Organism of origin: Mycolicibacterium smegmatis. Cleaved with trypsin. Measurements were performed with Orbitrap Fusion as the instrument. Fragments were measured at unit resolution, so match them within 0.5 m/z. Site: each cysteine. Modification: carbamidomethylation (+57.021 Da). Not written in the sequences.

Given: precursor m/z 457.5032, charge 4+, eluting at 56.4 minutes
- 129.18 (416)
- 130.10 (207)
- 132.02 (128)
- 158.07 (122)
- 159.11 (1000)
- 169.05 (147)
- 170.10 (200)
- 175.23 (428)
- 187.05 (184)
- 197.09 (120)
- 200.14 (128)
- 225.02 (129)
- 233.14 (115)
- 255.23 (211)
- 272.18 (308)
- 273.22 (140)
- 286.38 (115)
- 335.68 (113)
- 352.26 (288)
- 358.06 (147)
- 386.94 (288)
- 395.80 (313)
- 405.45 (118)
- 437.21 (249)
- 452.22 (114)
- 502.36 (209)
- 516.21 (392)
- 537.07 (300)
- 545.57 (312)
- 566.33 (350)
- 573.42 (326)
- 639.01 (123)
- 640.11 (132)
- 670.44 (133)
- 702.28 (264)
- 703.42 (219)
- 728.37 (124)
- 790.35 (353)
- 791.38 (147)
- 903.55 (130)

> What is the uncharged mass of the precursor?
Neutral mass: 1825.984 Da; formula: (m/z − 1.00728) × 4.

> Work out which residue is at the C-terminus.
Arginine [R].

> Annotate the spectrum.
y1 +R = 175.23, y3 +YV = 437.21, y4 +E = 566.33, y5++ +H = 352.26, y6 +S = 790.35, y6++ = 395.80, y7 +L = 903.55, y7++ = 452.22, y8++ +W = 545.57, y1-NH3 = 158.07, a3 = 200.14, imm W = 159.11, y6 13C = 791.38

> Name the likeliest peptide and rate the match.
{"GGIKPVSVWLSHEYVR": "99%"}

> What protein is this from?
Branched-chain-amino-acid aminotransferase (ilvE, A0R066), residues 179 to 194.

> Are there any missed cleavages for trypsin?
None present.

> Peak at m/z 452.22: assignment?
mz=452.22; ion=y7++; description=the last 7 residues (LSHEYVR), charge 2+

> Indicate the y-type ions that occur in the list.
y1, y3, y4, y5, y6, y7 and y8.